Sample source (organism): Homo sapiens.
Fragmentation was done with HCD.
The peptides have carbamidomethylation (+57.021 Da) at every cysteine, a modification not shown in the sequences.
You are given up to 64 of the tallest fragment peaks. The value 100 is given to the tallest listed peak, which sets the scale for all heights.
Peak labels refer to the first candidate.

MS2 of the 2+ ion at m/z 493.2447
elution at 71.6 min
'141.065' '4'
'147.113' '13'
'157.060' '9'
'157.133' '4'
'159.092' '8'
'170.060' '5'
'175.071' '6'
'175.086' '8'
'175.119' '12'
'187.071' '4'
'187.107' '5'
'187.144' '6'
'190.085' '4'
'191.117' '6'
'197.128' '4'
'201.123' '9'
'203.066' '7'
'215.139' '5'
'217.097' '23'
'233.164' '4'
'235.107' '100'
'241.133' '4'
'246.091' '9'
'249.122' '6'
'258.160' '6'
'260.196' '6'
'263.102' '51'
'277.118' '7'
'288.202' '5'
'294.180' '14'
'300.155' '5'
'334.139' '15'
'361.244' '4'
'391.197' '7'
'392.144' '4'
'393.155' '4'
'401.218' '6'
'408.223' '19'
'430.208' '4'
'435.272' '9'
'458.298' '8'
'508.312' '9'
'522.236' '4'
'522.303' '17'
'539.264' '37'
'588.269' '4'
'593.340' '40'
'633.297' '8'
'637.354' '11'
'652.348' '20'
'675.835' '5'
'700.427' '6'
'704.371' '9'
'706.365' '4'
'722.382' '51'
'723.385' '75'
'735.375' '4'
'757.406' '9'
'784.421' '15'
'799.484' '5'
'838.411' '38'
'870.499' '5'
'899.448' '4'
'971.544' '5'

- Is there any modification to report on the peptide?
  None to report.

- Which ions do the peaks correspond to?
  m/z 147.113: y1 +K
m/z 294.180: y2 +F
m/z 408.223: y3 +N
m/z 539.264: y4 +M
m/z 652.348: y5 +I
m/z 723.385: y6 +A
m/z 838.411: y7 +D
m/z 263.102: b2 +FD
m/z 334.139: b3 +A
m/z 391.197: y3-NH3
m/z 522.236: y4-NH3
m/z 706.365: y6-NH3
m/z 235.107: a2
m/z 187.071: int(DA)
m/z 246.091: int(MN)
m/z 300.155: int(DAI)
m/z 393.155: int(MNF)
m/z 430.208: int(AIMN)

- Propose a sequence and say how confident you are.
  - FDAIMNFK: very strong

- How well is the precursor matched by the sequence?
  The expected m/z is 493.2442, making the error +1.0 ppm.